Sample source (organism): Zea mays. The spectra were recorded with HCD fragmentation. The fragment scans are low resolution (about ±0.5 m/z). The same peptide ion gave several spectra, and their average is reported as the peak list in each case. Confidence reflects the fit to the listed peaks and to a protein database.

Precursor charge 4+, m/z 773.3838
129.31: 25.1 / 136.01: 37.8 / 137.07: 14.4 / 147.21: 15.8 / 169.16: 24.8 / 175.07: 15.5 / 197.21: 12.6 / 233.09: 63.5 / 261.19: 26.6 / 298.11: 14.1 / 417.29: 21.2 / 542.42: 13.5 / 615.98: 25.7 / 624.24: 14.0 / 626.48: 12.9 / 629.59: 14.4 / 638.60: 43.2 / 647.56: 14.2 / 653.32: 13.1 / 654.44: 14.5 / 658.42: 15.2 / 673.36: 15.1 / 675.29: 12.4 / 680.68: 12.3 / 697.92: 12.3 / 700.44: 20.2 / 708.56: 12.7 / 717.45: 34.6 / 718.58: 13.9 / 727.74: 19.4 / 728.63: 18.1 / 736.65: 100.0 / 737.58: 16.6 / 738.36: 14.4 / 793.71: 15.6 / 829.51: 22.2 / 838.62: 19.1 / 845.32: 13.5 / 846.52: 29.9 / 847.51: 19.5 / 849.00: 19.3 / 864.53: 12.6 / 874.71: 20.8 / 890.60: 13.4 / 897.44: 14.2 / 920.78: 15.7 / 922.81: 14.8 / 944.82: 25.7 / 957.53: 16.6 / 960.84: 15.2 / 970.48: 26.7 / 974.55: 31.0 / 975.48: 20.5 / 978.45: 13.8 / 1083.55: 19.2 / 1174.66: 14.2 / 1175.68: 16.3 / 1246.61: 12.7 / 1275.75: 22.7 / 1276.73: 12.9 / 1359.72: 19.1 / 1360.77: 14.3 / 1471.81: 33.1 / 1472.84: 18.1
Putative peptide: LFADMLC[Carbamidomethyl]HQNIYLPVTSLQEANDNRK, probability 99%
Molecular formula: C134H212N38O42S2
Monoisotopic mass: 3089.5063 Da
Matched intensity: 53%
Interpreted peaks:
129.31: 25.1 "?" / 136.01: 37.8 "immonium Y" / 137.07: 14.4 "?" / 147.21: 15.8 "y_1" / 169.16: 24.8 "?" / 175.07: 15.5 "?" / 197.21: 12.6 "?" / 233.09: 63.5 "a_2" / 261.19: 26.6 "b_2" / 298.11: 14.1 "?" / 417.29: 21.2 "y_3" / 542.42: 13.5 "?" / 615.98: 25.7 "b_10 2+" / 624.24: 14.0 "?" / 626.48: 12.9 "?" / 629.59: 14.4 "?" / 638.60: 43.2 "y_11 2+" / 647.56: 14.2 "?" / 653.32: 13.1 "?" / 654.44: 14.5 "?" / 658.42: 15.2 "?" / 673.36: 15.1 "b_6-H2O" / 675.29: 12.4 "?" / 680.68: 12.3 "?" / 697.92: 12.3 "?" / 700.44: 20.2 "y_6-NH3" / 708.56: 12.7 "?" / 717.45: 34.6 "y_6" / 718.58: 13.9 "y_6 isotope" / 727.74: 19.4 "?" / 728.63: 18.1 "?" / 736.65: 100.0 "y_13 2+" / 737.58: 16.6 "?" / 738.36: 14.4 "?" / 793.71: 15.6 "?" / 829.51: 22.2 "?" / 838.62: 19.1 "y_21 3+" / 845.32: 13.5 "?" / 846.52: 29.9 "y_7" / 847.51: 19.5 "y_7 isotope" / 849.00: 19.3 "?" / 864.53: 12.6 "?" / 874.71: 20.8 "y_15 2+" / 890.60: 13.4 "?" / 897.44: 14.2 "?" / 920.78: 15.7 "y_23 3+" / 922.81: 14.8 "?" / 944.82: 25.7 "?" / 957.53: 16.6 "y_8-NH3" / 960.84: 15.2 "?" / 970.48: 26.7 "b_8-H2O" / 974.55: 31.0 "y_8" / 975.48: 20.5 "y_8 isotope" / 978.45: 13.8 "?" / 1083.55: 19.2 "?" / 1174.66: 14.2 "y_10" / 1175.68: 16.3 "?" / 1246.61: 12.7 "?" / 1275.75: 22.7 "y_11" / 1276.73: 12.9 "y_11 isotope" / 1359.72: 19.1 "?" / 1360.77: 14.3 "?" / 1471.81: 33.1 "y_13" / 1472.84: 18.1 "?"